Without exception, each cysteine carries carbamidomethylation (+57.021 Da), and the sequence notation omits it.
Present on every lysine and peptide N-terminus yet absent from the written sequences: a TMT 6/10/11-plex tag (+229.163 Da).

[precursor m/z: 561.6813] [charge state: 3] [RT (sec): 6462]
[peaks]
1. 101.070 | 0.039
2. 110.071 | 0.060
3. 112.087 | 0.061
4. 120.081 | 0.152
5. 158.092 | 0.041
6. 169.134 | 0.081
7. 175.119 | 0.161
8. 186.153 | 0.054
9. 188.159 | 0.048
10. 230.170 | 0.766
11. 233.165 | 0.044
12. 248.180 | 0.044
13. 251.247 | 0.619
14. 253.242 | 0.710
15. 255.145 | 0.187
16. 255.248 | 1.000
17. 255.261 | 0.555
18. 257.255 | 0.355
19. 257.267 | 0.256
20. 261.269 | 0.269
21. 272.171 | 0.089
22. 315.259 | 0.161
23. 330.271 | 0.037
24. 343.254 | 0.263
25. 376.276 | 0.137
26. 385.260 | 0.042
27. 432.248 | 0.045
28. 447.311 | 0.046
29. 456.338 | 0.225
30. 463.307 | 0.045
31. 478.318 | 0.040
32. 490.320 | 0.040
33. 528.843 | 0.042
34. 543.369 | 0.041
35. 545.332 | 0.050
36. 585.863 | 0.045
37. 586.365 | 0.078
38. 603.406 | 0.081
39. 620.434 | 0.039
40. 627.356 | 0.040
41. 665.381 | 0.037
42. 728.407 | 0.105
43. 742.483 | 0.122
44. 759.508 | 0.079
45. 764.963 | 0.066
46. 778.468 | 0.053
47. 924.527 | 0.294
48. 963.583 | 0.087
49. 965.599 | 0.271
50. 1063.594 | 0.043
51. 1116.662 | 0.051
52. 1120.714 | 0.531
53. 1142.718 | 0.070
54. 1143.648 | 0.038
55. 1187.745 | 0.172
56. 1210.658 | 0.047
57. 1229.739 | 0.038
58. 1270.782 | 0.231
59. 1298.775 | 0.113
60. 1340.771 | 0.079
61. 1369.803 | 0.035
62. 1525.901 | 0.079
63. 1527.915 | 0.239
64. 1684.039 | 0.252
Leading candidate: ILFRPVTNQLPR (secure, 99%)
PTMs: only the fixed ones
Monoisotopic mass: 1682.0194 Da
Precursor error: +1.6 ppm
Share of listed intensity explained: 35%
Cleavages seen: 10 of 11
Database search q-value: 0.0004
Measured neutral mass: 1682.022 Da
Explained peaks: y1 (175.119); y2 (272.171); y3 (385.260); y5 (627.356); y6 (728.407); y8 (924.527); y11 (1340.771); b1 (343.254); b2 (456.338); b3 (603.406); b4 (759.508); b6(2+) (478.318); b7(2+) (528.843); b8(2+) (585.863); b9 (1298.775); y1-NH3 (158.092); y2-NH3 (255.145); y9-NH3 (1063.594); y10-NH3 (1210.658); b4-NH3 (742.483); a1 (315.259); a9 (1270.782); imm. Q (101.070); imm. R-NH3 (112.087); imm. F (120.081); cleaved tag (230.170)

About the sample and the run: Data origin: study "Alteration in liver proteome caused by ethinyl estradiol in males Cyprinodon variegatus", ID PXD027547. In terms of species, the sample is from Cyprinodon variegatus. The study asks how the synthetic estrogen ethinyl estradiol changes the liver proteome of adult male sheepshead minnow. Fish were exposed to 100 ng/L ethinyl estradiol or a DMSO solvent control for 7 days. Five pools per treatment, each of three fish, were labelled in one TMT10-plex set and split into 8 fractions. Sample details: run type: fraction series; material: liver; sex: male; TMT mix: 5 ethinyl estradiol 100 ng/L pools and 5 solvent control (DMSO) pools; time: 7 days exposure. The proteins had been digested by trypsin. Acquired on LTQ Orbitrap Elite.